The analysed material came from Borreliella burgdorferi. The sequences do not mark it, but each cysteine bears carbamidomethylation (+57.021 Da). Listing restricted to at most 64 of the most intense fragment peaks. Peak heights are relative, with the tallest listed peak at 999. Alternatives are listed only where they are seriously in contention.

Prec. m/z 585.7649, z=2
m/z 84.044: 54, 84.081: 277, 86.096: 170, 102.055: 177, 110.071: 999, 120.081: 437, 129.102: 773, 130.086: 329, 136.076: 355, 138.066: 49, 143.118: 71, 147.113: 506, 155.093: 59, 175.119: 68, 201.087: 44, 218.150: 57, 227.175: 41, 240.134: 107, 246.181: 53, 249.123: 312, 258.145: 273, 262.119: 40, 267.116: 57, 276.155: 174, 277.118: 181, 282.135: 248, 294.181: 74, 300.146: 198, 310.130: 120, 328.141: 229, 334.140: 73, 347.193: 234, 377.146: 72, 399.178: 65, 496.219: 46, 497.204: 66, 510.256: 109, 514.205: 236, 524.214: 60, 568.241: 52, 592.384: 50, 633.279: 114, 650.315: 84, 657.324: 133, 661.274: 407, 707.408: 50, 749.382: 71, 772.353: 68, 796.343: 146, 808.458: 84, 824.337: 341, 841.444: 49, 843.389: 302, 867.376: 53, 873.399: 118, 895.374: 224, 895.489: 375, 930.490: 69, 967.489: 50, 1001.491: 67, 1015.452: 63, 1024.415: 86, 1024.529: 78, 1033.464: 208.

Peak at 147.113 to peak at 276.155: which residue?
That is a gap of 129.042, so it matches glutamate (E) (residue mass 129.043).

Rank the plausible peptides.
- [+42.0106]-YSENCKAEK (high)

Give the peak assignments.
ion	m/z
immonium E-H2O	84.044
immonium K-NH3	84.081
immonium E	102.055
y1-H2O	129.102
y1-NH3	130.086
immonium Y	136.076
y1	147.113
y2-H2O	258.145
y2	276.155
y3	347.193
y6	749.382
a6	796.343
b6	824.337
a7	867.376
b7	895.374
b8	1024.415

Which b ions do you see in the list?
b6, b7 and b8.

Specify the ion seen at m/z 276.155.
That's y2 at m/z 276.155, in other words the last 2 residues (EK), charge 1+.

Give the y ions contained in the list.
y1, y2, y3 and y6.

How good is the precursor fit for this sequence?
We calculate m/z 585.7584, so the error is +11.1 ppm.